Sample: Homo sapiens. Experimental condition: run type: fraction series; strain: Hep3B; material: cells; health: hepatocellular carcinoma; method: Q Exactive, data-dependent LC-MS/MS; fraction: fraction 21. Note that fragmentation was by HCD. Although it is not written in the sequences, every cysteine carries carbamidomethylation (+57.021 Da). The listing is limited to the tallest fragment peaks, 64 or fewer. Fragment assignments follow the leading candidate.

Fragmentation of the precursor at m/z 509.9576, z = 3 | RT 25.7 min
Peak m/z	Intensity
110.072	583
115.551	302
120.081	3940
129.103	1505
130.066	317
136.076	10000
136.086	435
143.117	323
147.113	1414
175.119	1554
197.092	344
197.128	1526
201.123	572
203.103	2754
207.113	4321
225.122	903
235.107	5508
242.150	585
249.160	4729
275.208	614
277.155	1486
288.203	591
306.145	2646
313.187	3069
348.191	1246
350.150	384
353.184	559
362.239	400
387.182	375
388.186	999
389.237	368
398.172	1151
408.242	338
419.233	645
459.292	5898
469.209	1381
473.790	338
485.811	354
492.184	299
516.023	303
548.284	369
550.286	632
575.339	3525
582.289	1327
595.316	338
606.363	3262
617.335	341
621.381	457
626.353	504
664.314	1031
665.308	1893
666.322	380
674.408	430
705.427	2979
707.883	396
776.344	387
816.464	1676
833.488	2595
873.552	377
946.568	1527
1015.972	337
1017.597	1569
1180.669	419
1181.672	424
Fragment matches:
120.08: imm(F)
129.10: y1-H2O
136.08: imm(Y)
147.11: y1
207.11: internal YA-CO
235.11: internal YA
242.15: internal LQ
249.16: a2
275.21: y2
277.16: b2
306.15: internal AYA
313.19: internal ALQ
348.19: b3
362.24: y3
398.17: internal YAY
408.24: y7-H2O²⁺
459.29: y4
469.21: internal YAYA
473.79: y8²⁺
582.29: b5
606.36: y5
626.35: y11²⁺
705.43: y6
707.88: y12²⁺
816.46: y7-NH3
833.49: y7
946.57: y8
1017.60: y9
1180.67: y10
1181.67: y10+i
Peptide matches:
#1 IYAYALQVFPSKK (confidence 0.99)
Modified residues: none; Formula: C75H114N16O18; Precursor error: +0.8 ppm; Share of listed intensity explained: 73%; Organism: Homo sapiens; Precursor neutral mass: 1526.851 Da; Order not shown by the fragments: none